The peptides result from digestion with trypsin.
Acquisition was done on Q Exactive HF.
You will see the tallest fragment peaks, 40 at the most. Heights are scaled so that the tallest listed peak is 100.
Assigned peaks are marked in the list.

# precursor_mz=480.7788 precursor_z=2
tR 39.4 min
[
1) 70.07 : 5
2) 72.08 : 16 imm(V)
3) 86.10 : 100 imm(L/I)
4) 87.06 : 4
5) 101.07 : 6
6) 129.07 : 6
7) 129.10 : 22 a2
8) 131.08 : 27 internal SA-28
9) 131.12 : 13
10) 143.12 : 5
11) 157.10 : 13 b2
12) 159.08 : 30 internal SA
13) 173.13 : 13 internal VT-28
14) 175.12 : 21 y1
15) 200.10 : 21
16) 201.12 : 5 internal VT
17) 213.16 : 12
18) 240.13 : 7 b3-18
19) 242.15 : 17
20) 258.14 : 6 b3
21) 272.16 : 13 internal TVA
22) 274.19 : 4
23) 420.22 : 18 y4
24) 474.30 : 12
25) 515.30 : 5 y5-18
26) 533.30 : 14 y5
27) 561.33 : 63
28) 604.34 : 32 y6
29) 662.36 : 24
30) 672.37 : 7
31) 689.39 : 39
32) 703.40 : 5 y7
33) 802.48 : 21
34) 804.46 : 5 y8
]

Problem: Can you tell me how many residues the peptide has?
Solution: Its length is 10 residues.

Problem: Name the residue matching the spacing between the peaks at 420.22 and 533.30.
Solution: The two peaks differ by 113.08; this matches leucine or isoleucine (L/I), residue mass 113.08.

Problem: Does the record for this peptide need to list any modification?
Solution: No modification to report.

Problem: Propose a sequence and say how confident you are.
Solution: GVTVALSASR (99%)

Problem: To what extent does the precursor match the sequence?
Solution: The calculated value is m/z 480.7773, and the resulting error is +3.2 ppm.

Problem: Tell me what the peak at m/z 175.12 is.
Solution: m/z 175.12 corresponds to y1, i.e. the last residue (R), charge 1+.

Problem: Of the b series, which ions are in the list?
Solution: b2 and b3.